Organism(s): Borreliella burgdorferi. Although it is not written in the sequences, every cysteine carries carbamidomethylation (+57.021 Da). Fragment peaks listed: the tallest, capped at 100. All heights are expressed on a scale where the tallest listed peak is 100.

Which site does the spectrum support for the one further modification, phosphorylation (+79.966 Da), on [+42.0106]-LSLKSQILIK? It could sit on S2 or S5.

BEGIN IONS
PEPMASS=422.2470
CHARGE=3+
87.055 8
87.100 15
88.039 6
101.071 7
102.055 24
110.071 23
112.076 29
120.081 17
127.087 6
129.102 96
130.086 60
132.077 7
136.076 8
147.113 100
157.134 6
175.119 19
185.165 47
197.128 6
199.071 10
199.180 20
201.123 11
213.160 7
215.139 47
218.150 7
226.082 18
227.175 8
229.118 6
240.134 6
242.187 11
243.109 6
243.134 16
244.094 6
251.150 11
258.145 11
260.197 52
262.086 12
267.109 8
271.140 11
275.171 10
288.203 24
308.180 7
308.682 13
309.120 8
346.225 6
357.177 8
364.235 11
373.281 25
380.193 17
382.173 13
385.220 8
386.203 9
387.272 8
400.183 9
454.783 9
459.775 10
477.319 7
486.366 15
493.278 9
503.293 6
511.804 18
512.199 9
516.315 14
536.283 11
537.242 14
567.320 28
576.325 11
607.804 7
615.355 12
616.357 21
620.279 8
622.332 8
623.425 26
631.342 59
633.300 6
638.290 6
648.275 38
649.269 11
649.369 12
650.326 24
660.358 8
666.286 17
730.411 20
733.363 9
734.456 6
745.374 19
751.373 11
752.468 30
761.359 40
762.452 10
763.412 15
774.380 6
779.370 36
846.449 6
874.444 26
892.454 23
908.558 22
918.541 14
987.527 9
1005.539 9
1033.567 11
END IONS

So it is S5: [+42.0106]-LSLKS[+79.9663]QILIK. Ion evidence (b2 at 243.134 and y8++ at 511.804) fits S5, not S2.

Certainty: 95%
Peaks accounted for:
  101.071 imm. Q
  129.102 y1-H2O
  130.086 y1-NH3
  147.113 y1
  215.139 a2
  242.187 y2-H2O
  243.134 b2
  260.197 y2
  373.281 y3
  486.366 y4
  503.293 y8-NH3++
  511.804 y8++
  537.242 internal LKS[+79.9663]Q
  633.300 b5-H2O
  751.373 a6
  761.359 b6-H2O
  763.412 y6-H2O
  779.370 b6
  874.444 b7-H2O
  892.454 b7
  987.527 b8-H2O
  1005.539 b8